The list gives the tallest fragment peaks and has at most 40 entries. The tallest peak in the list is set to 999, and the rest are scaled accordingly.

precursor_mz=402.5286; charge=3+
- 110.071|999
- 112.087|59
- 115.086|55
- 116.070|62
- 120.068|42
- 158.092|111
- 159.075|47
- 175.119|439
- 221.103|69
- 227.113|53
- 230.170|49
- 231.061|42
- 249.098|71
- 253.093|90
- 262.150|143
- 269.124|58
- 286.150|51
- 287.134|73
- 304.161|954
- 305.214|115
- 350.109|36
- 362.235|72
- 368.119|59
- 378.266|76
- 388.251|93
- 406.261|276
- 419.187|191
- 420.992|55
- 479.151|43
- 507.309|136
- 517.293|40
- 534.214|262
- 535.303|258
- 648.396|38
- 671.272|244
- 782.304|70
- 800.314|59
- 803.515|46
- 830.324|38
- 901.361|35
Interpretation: [+304.2071]-TEHDDER (99%)
Mods: a TMTpro tag on the N-terminus
Molecular formula: C42[13C]7H77N13[15N]2O20
Mass error: -0.4 ppm
Matched intensity: 81%
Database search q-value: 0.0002
Taxon: Mus musculus
Neutral mass: 1204.564 Da
Residues the ladder does not order: none
Fragment annotation: 110.071 -> immonium H, 304.161 -> y2, 175.119 -> y1, 406.261 -> b1, 534.214 -> y4, 535.303 -> b2, 671.272 -> y5, 419.187 -> y3, 507.309 -> a2, 305.214 -> tag ion, 158.092 -> y1-NH3, 253.093 -> HD internal, 378.266 -> a1, 287.134 -> y2-NH3, 782.304 -> y6-H2O, 112.087 -> immonium R-NH3, 800.314 -> y6, 368.119 -> HDD internal, 286.150 -> y2-H2O, 231.061 -> DD internal, 517.293 -> b2-H2O

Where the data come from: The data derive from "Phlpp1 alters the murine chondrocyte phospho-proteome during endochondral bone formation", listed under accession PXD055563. The sample is from Mus musculus. Sample details: material: chondrocytes; extract: total protein (unenriched); fraction: 11. Enzyme: trypsin. The data come from Orbitrap Fusion Lumos.